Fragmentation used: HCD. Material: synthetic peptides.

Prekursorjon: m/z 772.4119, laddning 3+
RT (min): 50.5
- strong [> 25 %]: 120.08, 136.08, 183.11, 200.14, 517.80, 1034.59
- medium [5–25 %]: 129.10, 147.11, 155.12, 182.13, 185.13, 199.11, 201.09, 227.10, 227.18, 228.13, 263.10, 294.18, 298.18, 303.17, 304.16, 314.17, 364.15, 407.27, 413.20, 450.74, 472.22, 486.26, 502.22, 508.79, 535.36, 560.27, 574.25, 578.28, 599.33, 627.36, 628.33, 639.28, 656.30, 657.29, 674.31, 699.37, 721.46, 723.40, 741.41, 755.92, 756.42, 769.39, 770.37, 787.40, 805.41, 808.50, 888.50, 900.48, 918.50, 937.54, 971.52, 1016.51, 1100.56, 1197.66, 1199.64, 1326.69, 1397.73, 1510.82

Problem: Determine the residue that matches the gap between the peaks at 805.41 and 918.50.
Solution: A residue mass of 113.08, that of leucine or isoleucine (L/I), matches the observed gap of 113.09.

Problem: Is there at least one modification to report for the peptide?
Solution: Nope.

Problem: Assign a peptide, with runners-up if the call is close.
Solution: QVFDTTLLAEYPESSVKLFK (99%)

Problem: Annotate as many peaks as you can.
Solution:
ion	m/z
y1	147.11
y2	294.18
y3	407.27
y4	535.36
y6	721.46
y7	808.50
y8	937.54
y9	1034.59
y9^2	517.80
y10	1197.66
y10^2	599.33
y11	1326.69
y12	1397.73
y12^2	699.37
y13	1510.82
y13^2	755.92
b2	228.13
b7	805.41
b8	918.50
y1-H2O	129.10
y9-H2O^2	508.79
b4-H2O	472.22
b5-NH3	574.25
b6-H2O	674.31
b7-H2O	787.40
b8-H2O	900.48
b9-H2O	971.52
b10-H2O	1100.56
a2	200.14
internal LA	185.13
internal PE-CO	199.11
internal AE	201.09
internal PE	227.10
internal LL	227.18
internal FD	263.10
internal LAE	314.17
internal FDT	364.15
internal PESSVK	628.33
F immonium	120.08
Y immonium	136.08
y13^2 13C	756.42

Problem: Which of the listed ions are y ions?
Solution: y1, y2, y3, y4, y6, y7, y8, y9, y10, y11, y12 and y13.

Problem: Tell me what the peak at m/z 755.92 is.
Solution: At m/z 755.92: y13^2, corresponding to the last 13 residues (LAEYPESSVKLFK), charge 2+.

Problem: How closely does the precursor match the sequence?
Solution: The error is +1.8 ppm, given a calculated m/z of 772.4105.